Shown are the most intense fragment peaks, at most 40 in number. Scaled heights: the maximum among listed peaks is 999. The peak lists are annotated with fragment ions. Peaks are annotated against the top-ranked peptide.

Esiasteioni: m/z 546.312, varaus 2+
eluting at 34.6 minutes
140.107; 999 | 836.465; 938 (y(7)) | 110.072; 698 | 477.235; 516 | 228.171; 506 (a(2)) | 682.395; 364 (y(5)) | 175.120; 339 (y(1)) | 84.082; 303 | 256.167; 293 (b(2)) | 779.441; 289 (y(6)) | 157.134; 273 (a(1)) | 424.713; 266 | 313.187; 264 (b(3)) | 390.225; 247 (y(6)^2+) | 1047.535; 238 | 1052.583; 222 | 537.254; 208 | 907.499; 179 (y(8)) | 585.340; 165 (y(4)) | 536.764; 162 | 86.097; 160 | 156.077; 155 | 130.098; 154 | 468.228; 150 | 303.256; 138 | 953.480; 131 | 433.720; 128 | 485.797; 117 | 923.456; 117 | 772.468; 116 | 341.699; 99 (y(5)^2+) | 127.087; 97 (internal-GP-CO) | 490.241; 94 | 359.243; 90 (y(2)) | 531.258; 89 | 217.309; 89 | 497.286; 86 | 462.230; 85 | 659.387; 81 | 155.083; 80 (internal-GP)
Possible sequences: {"K(+56.03)AGPPPEK(+56.03)R": "90%"}
PTMs: propionylation on K1 and propionylation on K8; Calculated monoisotopic mass: 1090.6135 Da; Explained intensity: 43%; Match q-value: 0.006; Protein match: Heterogeneous nuclear ribonucleoprotein U-like protein 1 (HNRNPUL1, Q9BUJ2); Position in protein: 600-608; Protein's organism: Homo sapiens; Observed mass: 1090.609 Da; Order not fixed by the main ion series: P6-E7

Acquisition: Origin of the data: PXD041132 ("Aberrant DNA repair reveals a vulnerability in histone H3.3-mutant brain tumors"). This one is from Homo sapiens. Sample conditions: strain: U2OS; material: cells (histone gel bands from total extract). The digest was prepared with trypsin. How were the spectra acquired? On Q Exactive HF, using HCD.